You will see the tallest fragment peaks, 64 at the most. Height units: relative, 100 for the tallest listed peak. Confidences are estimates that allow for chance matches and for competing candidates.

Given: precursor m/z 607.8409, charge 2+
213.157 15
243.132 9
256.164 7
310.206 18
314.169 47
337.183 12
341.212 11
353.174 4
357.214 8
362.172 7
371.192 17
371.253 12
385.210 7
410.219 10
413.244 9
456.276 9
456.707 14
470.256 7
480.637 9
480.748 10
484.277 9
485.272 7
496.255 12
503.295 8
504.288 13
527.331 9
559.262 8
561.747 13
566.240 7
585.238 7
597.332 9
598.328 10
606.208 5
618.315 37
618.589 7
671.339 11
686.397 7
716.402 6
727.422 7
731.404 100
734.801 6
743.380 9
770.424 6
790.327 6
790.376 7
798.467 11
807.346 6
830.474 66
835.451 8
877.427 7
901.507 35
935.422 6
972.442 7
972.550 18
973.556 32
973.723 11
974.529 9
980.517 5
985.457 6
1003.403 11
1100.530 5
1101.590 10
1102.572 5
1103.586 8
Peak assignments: {"243.132": "b2", "314.169": "b3", "357.214": "a4", "371.192": "EAAV internal", "385.210": "b4", "484.277": "b5", "503.295": "y4", "618.315": "y5", "731.404": "y6", "830.474": "y7", "901.507": "y8", "972.550": "y9", "1101.590": "y10"}
First choice: IEAAVLDTLNR (confident, 99%)
Formula: C52H91N15O18
Share of listed intensity explained: 44%
Bonds covered: 7 of 10
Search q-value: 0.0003
Source protein: 3-isopropylmalate dehydrogenase (LOC107784121, A0A1S3Z8Z5)
Residues: 359-369
Order not shown by the fragments: T8-R11

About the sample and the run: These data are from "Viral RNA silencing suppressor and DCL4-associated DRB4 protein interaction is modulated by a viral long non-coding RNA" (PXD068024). Sample source (organism): Nicotiana benthamiana. Sample details: material: leaf; treatment: TurboID-EYFP-p14 (bait); extract: streptavidin enrichment of biotinylated proteins; dose: 200 µM biotin; time: 40 h post-infiltration plus 6 h biotin; method: timsTOF Pro 2, DDA. The protease here was trypsin.